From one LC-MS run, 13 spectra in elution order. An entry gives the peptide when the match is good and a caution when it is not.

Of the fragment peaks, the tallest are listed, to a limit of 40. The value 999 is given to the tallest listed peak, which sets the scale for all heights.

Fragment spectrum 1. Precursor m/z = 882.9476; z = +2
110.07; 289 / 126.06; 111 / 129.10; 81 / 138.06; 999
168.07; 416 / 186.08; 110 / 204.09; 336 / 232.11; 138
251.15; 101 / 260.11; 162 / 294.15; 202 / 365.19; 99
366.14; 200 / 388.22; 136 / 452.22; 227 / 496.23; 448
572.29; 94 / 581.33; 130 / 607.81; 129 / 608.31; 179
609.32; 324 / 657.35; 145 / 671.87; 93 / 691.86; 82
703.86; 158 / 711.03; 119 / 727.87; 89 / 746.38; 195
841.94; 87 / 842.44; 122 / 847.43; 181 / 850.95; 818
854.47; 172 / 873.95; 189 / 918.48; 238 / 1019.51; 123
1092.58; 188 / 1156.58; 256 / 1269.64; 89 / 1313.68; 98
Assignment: C[Carbamidomethyl]VVHIHTPAGAAVSAM[Oxidation]K
Est. probability: 0.99
Chemical formula: C75H125N23O22S2; Protein: Alpha-adducin (ADD1, P35611)
Assigned peaks:
m/z 110.07: imm(H)
m/z 129.10: y1-18
m/z 232.11: a2
m/z 251.15: HI internal
m/z 260.11: b2
m/z 294.15: y2
m/z 365.19: y3
m/z 388.22: y4-64
m/z 452.22: y4
m/z 496.23: b4
m/z 572.29: b11(2+)
m/z 581.33: a5
m/z 607.81: b12(2+)
m/z 608.31: b12(2+) iso1
m/z 609.32: b5
m/z 671.87: y14-64(2+)
m/z 703.86: y14(2+)
m/z 746.38: b6
m/z 847.43: b7
m/z 850.95: precursor-64(2+)
m/z 854.47: y10-64
m/z 873.95: precursor-18(2+)
m/z 918.48: y10
m/z 1019.51: y11
m/z 1092.58: y12-64
m/z 1156.58: y12
m/z 1313.68: b13

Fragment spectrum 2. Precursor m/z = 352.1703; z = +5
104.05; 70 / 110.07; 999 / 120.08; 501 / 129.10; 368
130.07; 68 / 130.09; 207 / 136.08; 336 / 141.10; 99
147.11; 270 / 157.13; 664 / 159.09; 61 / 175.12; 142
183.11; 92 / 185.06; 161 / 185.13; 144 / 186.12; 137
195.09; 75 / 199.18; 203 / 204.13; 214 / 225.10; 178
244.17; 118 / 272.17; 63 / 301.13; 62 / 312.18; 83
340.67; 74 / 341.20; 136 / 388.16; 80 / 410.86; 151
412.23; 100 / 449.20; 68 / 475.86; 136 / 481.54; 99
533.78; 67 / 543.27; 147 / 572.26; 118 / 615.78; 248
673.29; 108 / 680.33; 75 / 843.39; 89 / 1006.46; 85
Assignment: ALLNN[Deamidated]SHYYHMAHGK
Est. probability: 0.85
Not ruled out: ALLN[Deamidated]NSHYYHMAHGK (prob. 0.10)
Chemical formula: C78H113N23O22S; Protein: Dihydrolipoyl dehydrogenase, mitochondrial (DLD, P09622)
Assigned peaks, taking the likeliest candidate:
m/z 104.05: imm(M)
m/z 110.07: imm(H)
m/z 129.10: y1-18
m/z 130.09: y1-17
m/z 136.08: imm(Y)
m/z 147.11: y1
m/z 157.13: a2
m/z 185.13: b2
m/z 186.12: y2-18
m/z 195.09: HG internal
m/z 204.13: y2
m/z 225.10: SH internal
m/z 301.13: HY internal
m/z 340.67: y6(2+)
m/z 341.20: y3
m/z 388.16: SHY internal
m/z 410.86: y10(3+)
m/z 412.23: y4
m/z 449.20: y11(3+)
m/z 543.27: y5
m/z 572.26: y9(2+)
m/z 615.78: y10(2+)
m/z 680.33: y6
m/z 843.39: y7
m/z 1006.46: y8

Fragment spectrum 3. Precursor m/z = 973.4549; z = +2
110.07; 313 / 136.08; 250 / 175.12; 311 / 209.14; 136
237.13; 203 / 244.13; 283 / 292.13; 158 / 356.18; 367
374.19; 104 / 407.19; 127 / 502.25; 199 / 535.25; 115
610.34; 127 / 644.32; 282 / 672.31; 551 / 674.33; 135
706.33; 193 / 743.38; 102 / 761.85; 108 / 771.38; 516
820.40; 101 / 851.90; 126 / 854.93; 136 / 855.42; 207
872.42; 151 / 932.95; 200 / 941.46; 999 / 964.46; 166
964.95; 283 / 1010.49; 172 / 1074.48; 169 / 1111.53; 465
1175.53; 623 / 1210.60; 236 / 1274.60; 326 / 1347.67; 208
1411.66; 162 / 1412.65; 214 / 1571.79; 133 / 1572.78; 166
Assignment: SGVYQHVTGEM[Oxidation]MGGHAIR
Est. probability: 0.50
Not ruled out: SGVYQHVTGEMM[Oxidation]GGHAIR (prob. 0.40)
Protein: Cathepsin B (CTSB, P07858)
Assigned peaks, taking the likeliest candidate:
m/z 110.07: imm(H)
m/z 136.08: imm(Y)
m/z 175.12: y1
m/z 209.14: HV-28 internal
m/z 237.13: HV internal
m/z 244.13: b3
m/z 292.13: YQ internal
m/z 407.19: b4
m/z 535.25: b5
m/z 610.34: y6
m/z 644.32: a6
m/z 672.31: b6
m/z 674.33: y13-64(2+)
m/z 706.33: y13(2+)
m/z 743.38: a7
m/z 761.85: y14-17(2+)
m/z 771.38: b7
m/z 851.90: y15(2+)
m/z 872.42: b8
m/z 941.46: precursor-64(2+)
m/z 964.46: precursor-18(2+)
m/z 964.95: precursor-17(2+)
m/z 1074.48: y10
m/z 1111.53: y11-64
m/z 1175.53: y11
m/z 1210.60: y12-64
m/z 1274.60: y12
m/z 1411.66: y13
m/z 1412.65: y13 iso1

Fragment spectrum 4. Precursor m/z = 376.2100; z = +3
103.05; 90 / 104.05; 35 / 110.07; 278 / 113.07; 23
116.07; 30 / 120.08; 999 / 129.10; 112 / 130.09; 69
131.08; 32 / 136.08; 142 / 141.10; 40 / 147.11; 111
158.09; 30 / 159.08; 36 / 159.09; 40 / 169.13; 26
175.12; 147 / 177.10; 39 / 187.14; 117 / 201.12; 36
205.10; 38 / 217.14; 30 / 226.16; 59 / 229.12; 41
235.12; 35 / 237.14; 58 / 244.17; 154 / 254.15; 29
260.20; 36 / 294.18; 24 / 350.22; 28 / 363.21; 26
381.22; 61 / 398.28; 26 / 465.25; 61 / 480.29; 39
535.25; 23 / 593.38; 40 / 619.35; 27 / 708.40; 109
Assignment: FGTIN[Deamidated]IVHPK
Est. probability: 0.90
Chemical formula: C53H83N13O14; Protein: Phosphoserine aminotransferase (PSAT1, Q9Y617)
Assigned peaks:
m/z 110.07: imm(H)
m/z 120.08: imm(F)
m/z 129.10: y1-18
m/z 130.09: y1-17
m/z 131.08: GT-28 internal
m/z 147.11: y1
m/z 159.08: GT internal
m/z 177.10: a2
m/z 201.12: IN[Deamidated]-28 internal
m/z 205.10: b2
m/z 226.16: y2-18
m/z 229.12: IN[Deamidated] internal
m/z 235.12: HP internal
m/z 237.14: VH internal
m/z 244.17: y2
m/z 350.22: IVH internal
m/z 363.21: y3-18
m/z 381.22: y3
m/z 465.25: N[Deamidated]IVH internal
m/z 480.29: y4
m/z 593.38: y5
m/z 708.40: y6

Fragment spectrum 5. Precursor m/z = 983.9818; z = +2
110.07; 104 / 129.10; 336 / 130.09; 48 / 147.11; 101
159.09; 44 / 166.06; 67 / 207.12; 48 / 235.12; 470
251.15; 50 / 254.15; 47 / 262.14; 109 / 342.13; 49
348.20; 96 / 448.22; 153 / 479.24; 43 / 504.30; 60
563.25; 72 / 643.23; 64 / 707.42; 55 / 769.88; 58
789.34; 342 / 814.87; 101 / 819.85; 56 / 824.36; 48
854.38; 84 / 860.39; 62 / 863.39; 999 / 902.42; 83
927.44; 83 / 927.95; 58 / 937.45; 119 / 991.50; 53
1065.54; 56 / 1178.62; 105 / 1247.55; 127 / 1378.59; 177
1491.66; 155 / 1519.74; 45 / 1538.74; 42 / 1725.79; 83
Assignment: IKPHLMSQ[Deamidated]ELPEDWDK
Est. probability: 0.99
Chemical formula: C88H135N21O28S; Protein: Protein disulfide-isomerase (P4HB, P07237)
Assigned peaks:
m/z 110.07: imm(H)
m/z 129.10: y1-18
m/z 130.09: y1-17
m/z 147.11: y1
m/z 159.09: imm(W)
m/z 207.12: PH-28 internal
m/z 235.12: PH internal
m/z 251.15: HL internal
m/z 262.14: y2
m/z 342.13: PED internal
m/z 348.20: PHL internal
m/z 448.22: y3
m/z 479.24: PHLM internal
m/z 563.25: y4
m/z 643.23: PEDWD internal
m/z 789.34: y6
m/z 814.87: y13(2+)
m/z 854.38: y14-18(2+)
m/z 863.39: y14(2+)
m/z 902.42: y7
m/z 927.44: y15(2+)
m/z 1065.54: b9
m/z 1178.62: b10
m/z 1247.55: y10
m/z 1378.59: y11
m/z 1491.66: y12
m/z 1519.74: b13
m/z 1725.79: y14

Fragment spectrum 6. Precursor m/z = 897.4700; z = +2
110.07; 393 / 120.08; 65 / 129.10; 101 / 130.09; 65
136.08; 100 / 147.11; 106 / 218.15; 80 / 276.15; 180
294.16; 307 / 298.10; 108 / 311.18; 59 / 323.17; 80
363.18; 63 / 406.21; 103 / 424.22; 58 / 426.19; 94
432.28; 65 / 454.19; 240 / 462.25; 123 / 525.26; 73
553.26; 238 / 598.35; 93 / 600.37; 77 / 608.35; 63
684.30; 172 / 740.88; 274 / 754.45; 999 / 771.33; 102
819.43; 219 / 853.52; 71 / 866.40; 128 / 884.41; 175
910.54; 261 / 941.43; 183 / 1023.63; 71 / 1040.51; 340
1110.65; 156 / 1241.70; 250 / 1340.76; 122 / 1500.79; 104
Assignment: GVHC[Carbamidomethyl]VMSLGVPGPATLAK
Est. probability: 0.99
Chemical formula: C78H132N22O22S2; Protein: FLYWCH family member 2 (FLYWCH2, Q96CP2)
Assigned peaks:
m/z 110.07: imm(H)
m/z 129.10: a2
m/z 130.09: y1-17
m/z 147.11: y1
m/z 218.15: y2
m/z 276.15: b3-18
m/z 294.16: b3
m/z 298.10: HC[Carbamidomethyl] internal
m/z 323.17: PGPA internal
m/z 424.22: PGPAT internal
m/z 426.19: a4
m/z 432.28: y4
m/z 454.19: b4
m/z 525.26: a5
m/z 553.26: b5
m/z 600.37: y6
m/z 684.30: b6
m/z 754.45: y8
m/z 771.33: b7
m/z 819.43: y16(2+)
m/z 853.52: y9
m/z 866.40: b8-18
m/z 884.41: b8
m/z 910.54: y10
m/z 941.43: b9
m/z 1023.63: y11
m/z 1040.51: b10
m/z 1110.65: y12
m/z 1241.70: y13
m/z 1340.76: y14
m/z 1500.79: y15

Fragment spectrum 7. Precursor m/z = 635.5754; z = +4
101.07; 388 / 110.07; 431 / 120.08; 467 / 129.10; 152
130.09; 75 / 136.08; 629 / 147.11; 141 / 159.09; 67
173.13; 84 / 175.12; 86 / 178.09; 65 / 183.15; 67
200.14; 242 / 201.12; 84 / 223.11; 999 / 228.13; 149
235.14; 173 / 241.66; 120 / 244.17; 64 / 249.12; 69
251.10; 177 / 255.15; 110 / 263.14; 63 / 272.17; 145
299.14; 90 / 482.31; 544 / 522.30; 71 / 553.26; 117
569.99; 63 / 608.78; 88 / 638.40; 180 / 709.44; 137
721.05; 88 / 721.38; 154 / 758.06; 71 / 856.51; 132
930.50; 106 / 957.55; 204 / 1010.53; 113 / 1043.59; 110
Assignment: SYQPTM[Oxidation]EGVHTVHVTFAGVPIPR
Est. probability: 0.90
Chemical formula: C114H175N31O33S; Protein: Filamin-A (FLNA, P21333)
Assigned peaks:
m/z 101.07: imm(Q)
m/z 110.07: imm(H)
m/z 120.08: imm(F)
m/z 136.08: imm(Y)
m/z 173.13: TV-28 internal
m/z 175.12: y1
m/z 201.12: TV internal
m/z 223.11: a2
m/z 228.13: AGV internal
m/z 241.66: y4(2+)
m/z 249.12: TF internal
m/z 251.10: b2
m/z 255.15: y2-17
m/z 272.17: y2
m/z 482.31: y4
m/z 638.40: y6
m/z 709.44: y7
m/z 721.05: y20(3+)
m/z 721.38: y20(3+) iso1
m/z 856.51: y8
m/z 957.55: y9

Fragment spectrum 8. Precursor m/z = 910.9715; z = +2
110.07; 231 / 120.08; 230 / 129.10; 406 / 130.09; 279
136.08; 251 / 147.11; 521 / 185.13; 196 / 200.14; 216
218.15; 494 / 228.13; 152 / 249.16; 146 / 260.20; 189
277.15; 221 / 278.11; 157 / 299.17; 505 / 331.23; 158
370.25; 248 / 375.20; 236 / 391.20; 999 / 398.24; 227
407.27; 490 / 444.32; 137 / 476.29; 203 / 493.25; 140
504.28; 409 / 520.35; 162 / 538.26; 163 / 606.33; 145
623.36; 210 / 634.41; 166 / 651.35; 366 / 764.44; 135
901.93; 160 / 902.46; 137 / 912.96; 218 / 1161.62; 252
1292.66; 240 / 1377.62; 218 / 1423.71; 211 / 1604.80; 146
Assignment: LANVMMGPYRQ[Deamidated]DLLAK
Est. probability: 0.99
Chemical formula: C80H133N21O23S2; Protein: Vinculin (VCL, P18206)
Assigned peaks:
m/z 129.10: y1-18
m/z 130.09: y1-17
m/z 136.08: imm(Y)
m/z 147.11: y1
m/z 185.13: b2
m/z 200.14: y2-18
m/z 218.15: y2
m/z 299.17: b3
m/z 331.23: y3
m/z 370.25: a4
m/z 398.24: b4
m/z 444.32: y4
m/z 504.28: y8(2+)
m/z 902.46: precursor-17(2+)
m/z 1161.62: y10
m/z 1292.66: y11
m/z 1377.62: b12
m/z 1423.71: y12

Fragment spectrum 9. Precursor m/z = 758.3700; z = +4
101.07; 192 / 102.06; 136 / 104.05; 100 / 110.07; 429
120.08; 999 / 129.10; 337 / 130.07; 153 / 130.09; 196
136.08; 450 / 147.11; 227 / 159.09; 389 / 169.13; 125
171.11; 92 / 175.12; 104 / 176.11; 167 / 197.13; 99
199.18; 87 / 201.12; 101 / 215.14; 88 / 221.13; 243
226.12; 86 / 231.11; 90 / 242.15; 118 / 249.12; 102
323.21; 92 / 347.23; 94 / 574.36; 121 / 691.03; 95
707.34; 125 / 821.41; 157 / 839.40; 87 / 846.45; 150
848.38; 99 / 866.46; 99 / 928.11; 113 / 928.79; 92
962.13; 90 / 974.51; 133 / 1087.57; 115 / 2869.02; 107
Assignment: FTTSDSC[Carbamidomethyl]DRIKDEFQLLQAQYHSLK
Est. probability: 0.90
Chemical formula: C132H204N36O44S; Protein: TLE family member 5 (TLE5, Q08117)
Assigned peaks:
m/z 101.07: imm(Q)
m/z 102.06: imm(E)
m/z 110.07: imm(H)
m/z 120.08: imm(F)
m/z 129.10: y1-18
m/z 130.09: y1-17
m/z 136.08: imm(Y)
m/z 147.11: y1
m/z 201.12: SL internal
m/z 221.13: a2
m/z 231.11: b2-18
m/z 242.15: QL internal
m/z 249.12: b2
m/z 347.23: y3
m/z 846.45: y7
m/z 928.11: y23(3+)
m/z 962.13: b24(3+)
m/z 974.51: y8
m/z 1087.57: y9

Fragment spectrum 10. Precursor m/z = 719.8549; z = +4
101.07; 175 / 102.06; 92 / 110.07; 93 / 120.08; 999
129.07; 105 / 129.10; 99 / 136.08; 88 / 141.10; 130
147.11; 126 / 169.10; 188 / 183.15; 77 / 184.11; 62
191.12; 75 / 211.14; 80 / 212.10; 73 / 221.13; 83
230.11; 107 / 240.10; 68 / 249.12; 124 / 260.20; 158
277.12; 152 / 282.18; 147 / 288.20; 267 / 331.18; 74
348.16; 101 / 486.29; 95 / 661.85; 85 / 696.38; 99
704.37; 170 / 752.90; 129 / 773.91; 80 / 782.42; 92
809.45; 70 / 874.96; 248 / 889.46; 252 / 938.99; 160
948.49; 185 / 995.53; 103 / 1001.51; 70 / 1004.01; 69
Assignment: AGTFQ[Deamidated]AFEQFGQQLLAHGHYASPEIK
Est. probability: 0.40
Not ruled out: AGTFQAFEQ[Deamidated]FGQQLLAHGHYASPEIK (prob. 0.35); AGTFQAFEQFGQQLLAHGHYASPEIK isolated at M+1 (prob. 0.10)
Protein: Spectrin alpha chain, non-erythrocytic 1 (SPTAN1, Q13813)
Assigned peaks, taking the likeliest candidate:
m/z 101.07: a2
m/z 102.06: imm(E)
m/z 110.07: imm(H)
m/z 120.08: imm(F)
m/z 129.07: b2
m/z 129.10: y1-18
m/z 136.08: imm(Y)
m/z 147.11: y1
m/z 212.10: b3-18
m/z 221.13: TF-28 internal
m/z 230.11: b3
m/z 249.12: TF internal
m/z 260.20: y2
m/z 277.12: FQ[Deamidated] internal
m/z 348.16: FQ[Deamidated]A internal
m/z 486.29: y4
m/z 661.85: y12(2+)
m/z 773.91: y14-17(2+)
m/z 782.42: y14(2+)
m/z 874.96: y16(2+)
m/z 948.49: y17(2+)
m/z 1001.51: y9
m/z 1004.01: y18-17(2+)

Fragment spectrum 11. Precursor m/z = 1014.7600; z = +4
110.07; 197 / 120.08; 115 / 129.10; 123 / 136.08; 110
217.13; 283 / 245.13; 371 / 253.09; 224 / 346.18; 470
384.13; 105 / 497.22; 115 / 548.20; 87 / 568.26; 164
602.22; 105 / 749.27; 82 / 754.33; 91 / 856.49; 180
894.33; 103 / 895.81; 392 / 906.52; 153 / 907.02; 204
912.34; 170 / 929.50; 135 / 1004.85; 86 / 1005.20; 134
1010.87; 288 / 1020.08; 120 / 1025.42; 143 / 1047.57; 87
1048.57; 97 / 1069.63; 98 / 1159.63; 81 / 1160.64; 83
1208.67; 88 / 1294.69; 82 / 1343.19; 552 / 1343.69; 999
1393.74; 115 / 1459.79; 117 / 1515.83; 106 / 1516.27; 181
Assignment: DGSC[Carbamidomethyl]TVEYIPFTPGDYDVNITFGGRPIPGSPFRVPVK isolated at M+1
Est. probability: 0.90
Chemical formula: C185H276N46O55S; Protein: Filamin-C (FLNC, Q14315)
Assigned peaks:
m/z 120.08: imm(F)
m/z 129.10: y1-18
m/z 136.08: imm(Y)
m/z 346.18: PFT internal
m/z 548.20: PGDYD internal
m/z 602.22: b6-18
m/z 749.27: b7
m/z 894.33: b8-18
m/z 895.81: y25(3+)
m/z 906.52: y17(2+)
m/z 907.02: y17(2+) iso1
m/z 912.34: b8
m/z 929.50: y26(3+)
m/z 1010.87: y28(3+)
m/z 1020.08: y19(2+)
m/z 1025.42: b9
m/z 1048.57: y29(3+)
m/z 1069.63: y20(2+)
m/z 1208.67: y22(2+)
m/z 1294.69: y24(2+)
m/z 1343.19: y25(2+)
m/z 1343.69: y25(2+) iso1
m/z 1393.74: y26(2+)

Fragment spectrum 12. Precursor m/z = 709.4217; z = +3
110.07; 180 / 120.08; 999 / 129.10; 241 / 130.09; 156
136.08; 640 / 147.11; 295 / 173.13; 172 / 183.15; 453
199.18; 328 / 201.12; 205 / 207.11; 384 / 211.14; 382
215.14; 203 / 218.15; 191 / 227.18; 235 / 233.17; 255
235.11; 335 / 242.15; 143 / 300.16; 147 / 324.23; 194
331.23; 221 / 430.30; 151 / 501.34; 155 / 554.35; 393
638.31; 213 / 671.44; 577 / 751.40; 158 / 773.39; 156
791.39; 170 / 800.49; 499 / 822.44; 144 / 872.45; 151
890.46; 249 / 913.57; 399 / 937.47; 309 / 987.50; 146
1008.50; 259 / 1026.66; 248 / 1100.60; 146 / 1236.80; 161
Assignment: AYLDQTVVPILLQ[Deamidated]GLAVLAK
Est. probability: 0.99
Chemical formula: C100H168N22O28; Protein: Protein dpy-30 homolog (DPY30, Q9C005)
Assigned peaks:
m/z 129.10: y1-18
m/z 130.09: y1-17
m/z 136.08: imm(Y)
m/z 147.11: y1
m/z 183.15: PI-28 internal
m/z 199.18: IL-28 internal
m/z 201.12: y2-17
m/z 207.11: a2
m/z 211.14: PI internal
m/z 218.15: y2
m/z 227.18: IL internal
m/z 235.11: b2
m/z 242.15: GLA internal
m/z 300.16: LQ[Deamidated]G internal
m/z 324.23: PIL internal
m/z 331.23: y3
m/z 430.30: y4
m/z 501.34: y5
m/z 671.44: y7
m/z 773.39: b7-18
m/z 791.39: b7
m/z 800.49: y8
m/z 872.45: b8-18
m/z 890.46: b8
m/z 913.57: y9
m/z 1026.66: y10
m/z 1100.60: b10
m/z 1236.80: y12

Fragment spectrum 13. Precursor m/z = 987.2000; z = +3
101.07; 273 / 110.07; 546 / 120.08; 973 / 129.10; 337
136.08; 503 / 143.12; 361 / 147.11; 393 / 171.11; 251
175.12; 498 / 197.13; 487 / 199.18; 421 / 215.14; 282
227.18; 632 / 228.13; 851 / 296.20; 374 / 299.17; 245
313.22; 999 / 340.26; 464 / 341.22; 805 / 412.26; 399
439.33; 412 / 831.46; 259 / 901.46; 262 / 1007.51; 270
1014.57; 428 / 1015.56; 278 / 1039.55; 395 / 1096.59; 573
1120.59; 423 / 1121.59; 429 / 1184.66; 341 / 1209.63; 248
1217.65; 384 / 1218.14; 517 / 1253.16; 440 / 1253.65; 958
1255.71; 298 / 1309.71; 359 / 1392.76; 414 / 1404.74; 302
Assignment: IGGILANELSVDEAALHAAVIAINEAIDR isolated at M+1
Est. probability: 0.70
Not ruled out: IGGILAN[Deamidated]ELSVDEAALHAAVIAINEAIDR (prob. 0.20)
Protein: Ras GTPase-activating-like protein IQGAP1 (IQGAP1, P46940)
Assigned peaks, taking the likeliest candidate:
m/z 110.07: imm(H)
m/z 143.12: a2
m/z 171.11: b2
m/z 175.12: y1
m/z 228.13: b3
m/z 299.17: LAN internal
m/z 313.22: a4
m/z 341.22: b4
m/z 412.26: ILAN internal
m/z 901.46: y8
m/z 1014.57: y9
m/z 1039.55: y20(2+)
m/z 1096.59: y10-17
m/z 1184.66: y11
m/z 1217.65: y23(2+)
m/z 1253.16: y24(2+)
m/z 1255.71: y12
m/z 1309.71: y25(2+)
m/z 1392.76: y13

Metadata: Taxonomy: Homo sapiens. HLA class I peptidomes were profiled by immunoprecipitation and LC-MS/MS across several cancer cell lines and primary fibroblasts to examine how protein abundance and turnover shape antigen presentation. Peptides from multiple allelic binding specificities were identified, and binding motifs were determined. Sample conditions: material: cells; extract: HLA class I bound peptides (immunoprecipitation); fraction: SCX fraction 3. The data were collected using HCD fragmentation.